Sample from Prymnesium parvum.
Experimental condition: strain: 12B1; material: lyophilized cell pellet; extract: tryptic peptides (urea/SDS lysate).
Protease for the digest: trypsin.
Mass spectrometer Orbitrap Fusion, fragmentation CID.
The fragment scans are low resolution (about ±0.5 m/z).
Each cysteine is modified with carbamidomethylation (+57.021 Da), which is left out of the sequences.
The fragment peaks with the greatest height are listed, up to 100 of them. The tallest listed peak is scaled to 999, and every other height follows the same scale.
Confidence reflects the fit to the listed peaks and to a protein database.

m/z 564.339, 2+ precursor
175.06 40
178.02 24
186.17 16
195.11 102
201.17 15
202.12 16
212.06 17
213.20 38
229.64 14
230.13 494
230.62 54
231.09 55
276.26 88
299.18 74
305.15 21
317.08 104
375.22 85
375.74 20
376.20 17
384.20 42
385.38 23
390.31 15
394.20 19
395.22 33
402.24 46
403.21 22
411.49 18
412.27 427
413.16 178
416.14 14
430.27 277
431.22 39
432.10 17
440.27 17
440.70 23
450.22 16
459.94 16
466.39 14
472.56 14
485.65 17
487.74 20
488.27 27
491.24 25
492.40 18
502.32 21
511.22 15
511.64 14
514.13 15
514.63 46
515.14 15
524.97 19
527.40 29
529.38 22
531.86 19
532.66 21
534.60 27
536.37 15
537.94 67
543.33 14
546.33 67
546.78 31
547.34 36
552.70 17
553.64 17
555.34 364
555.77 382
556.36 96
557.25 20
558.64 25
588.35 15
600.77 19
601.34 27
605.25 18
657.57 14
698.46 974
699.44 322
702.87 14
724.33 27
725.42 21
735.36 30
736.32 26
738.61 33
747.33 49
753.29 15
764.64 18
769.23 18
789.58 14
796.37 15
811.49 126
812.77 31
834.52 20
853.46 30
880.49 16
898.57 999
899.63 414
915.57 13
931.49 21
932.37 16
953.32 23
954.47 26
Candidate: TQSLPIIVTR
P(correct): 99%
Could also be: none in contention
Modified residues: none | Elemental formula: C50H90N14O15 | Calculated mass: 1126.6710 Da | Explained intensity: 67% | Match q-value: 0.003 | Observed mass: 1126.663 Da | Peptide ends: one end was not made by the enzyme | Order not fixed by the main ion series: T1-Q2
Annotation:
175.06,y1
213.20,b2-NH3
230.13,b2
276.26,y2
299.18,b3-H2O
317.08,b3
375.22,y3
402.24,a4
412.27,b4-H2O
430.27,b4
431.22,b4 13C
488.27,y4
527.40,b5
555.77,parent-H2O²⁺
601.34,y5
698.46,y6
699.44,y6 13C
735.36,b7-H2O
811.49,y7
898.57,y8
899.63,y8 13C